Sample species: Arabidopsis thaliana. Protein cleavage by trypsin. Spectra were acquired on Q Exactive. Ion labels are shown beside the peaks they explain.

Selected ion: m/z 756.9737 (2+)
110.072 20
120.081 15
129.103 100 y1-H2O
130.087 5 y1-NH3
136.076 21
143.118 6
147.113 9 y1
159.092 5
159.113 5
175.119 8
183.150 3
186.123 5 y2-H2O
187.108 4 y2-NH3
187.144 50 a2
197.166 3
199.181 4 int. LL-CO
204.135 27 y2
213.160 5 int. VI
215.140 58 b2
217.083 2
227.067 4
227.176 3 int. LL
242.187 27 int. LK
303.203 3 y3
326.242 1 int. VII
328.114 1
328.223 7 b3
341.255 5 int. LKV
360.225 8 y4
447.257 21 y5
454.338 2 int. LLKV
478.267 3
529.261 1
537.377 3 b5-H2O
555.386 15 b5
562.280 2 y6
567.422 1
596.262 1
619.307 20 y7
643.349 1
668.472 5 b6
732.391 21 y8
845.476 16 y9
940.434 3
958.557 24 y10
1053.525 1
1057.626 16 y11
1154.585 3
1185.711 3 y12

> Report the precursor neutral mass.
By the relation M = (m/z − 1.00728) × 2, M is 1511.933 Da.

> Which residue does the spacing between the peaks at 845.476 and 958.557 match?
The interval measures 113.081 and matches leucine or isoleucine (L/I), residue mass 113.084.

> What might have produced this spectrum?
TLLKVIILGDSGVGK - almost certain